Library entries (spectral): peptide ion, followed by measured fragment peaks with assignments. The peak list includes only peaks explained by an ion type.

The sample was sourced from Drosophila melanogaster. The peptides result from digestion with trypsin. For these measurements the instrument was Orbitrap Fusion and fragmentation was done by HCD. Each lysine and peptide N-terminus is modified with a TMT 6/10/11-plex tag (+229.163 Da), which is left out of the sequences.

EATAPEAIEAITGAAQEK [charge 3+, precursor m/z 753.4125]
230.170	69	intact tag
376.276	75	y1
505.318	42	y2
602.335	93	b4
633.377	41	y3
704.414	43	y4
775.454	46	y5
828.431	46	b6
832.473	54	y6
899.468	99	b7
900.471	100	b7 isotope
Estimated probability: 0.99

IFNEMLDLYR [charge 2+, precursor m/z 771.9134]
136.076	19	Y immonium
158.092	10	y1-NH3
175.119	49	y1
229.118	5	internal LD
230.170	100	intact tag
244.093	5	internal NE
262.118	6	internal FN
315.259	41	a1
321.155	20	y2-NH3
338.182	9	y2
343.254	44	b1
360.158	7	internal MLD
391.161	11	internal FNE
434.239	7	y3-NH3
451.266	97	y3
490.322	16	b2
549.267	5	y4-NH3
566.293	8	y4
604.365	19	b3
679.377	5	y5
705.413	14	a4
733.408	55	b4
810.418	17	y6
836.454	6	a5
864.449	33	b5
939.461	7	y7
977.532	9	b6
1053.503	13	y8
1092.559	67	b7
1200.571	36	y9
1205.643	7	b8
Estimated probability: 0.99